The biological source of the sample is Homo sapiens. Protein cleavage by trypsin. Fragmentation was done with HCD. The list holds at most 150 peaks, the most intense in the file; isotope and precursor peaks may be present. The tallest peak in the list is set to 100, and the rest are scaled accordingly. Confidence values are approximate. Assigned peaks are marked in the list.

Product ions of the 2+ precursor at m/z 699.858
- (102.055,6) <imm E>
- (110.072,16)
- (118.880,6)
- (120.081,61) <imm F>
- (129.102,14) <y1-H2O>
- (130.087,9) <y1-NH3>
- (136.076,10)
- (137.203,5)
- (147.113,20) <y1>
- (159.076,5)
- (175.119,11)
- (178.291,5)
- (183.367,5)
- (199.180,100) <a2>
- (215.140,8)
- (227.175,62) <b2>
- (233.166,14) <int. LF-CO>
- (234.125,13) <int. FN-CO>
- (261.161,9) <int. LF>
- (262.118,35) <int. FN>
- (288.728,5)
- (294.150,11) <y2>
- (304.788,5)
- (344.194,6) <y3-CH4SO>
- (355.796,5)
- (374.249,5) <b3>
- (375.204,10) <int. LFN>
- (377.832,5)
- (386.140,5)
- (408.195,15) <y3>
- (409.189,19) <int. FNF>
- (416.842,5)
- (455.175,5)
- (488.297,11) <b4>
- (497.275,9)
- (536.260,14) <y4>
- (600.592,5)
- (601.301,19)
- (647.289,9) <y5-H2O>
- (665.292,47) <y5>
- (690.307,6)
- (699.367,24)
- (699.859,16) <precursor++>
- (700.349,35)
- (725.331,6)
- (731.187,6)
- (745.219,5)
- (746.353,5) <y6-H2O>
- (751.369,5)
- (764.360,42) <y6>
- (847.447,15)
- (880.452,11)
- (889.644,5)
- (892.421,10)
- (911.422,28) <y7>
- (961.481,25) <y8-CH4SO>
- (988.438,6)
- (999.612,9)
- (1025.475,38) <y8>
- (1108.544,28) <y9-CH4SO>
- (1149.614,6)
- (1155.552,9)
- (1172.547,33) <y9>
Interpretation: LLFNFVEQNM(+15.99)K
How sure: almost certain
PTMs: oxidation on M10; Calculated mass: 1397.7013 Da; Matched intensity: 70%; Neutral mass: 1397.701 Da; Order not shown by the fragments: none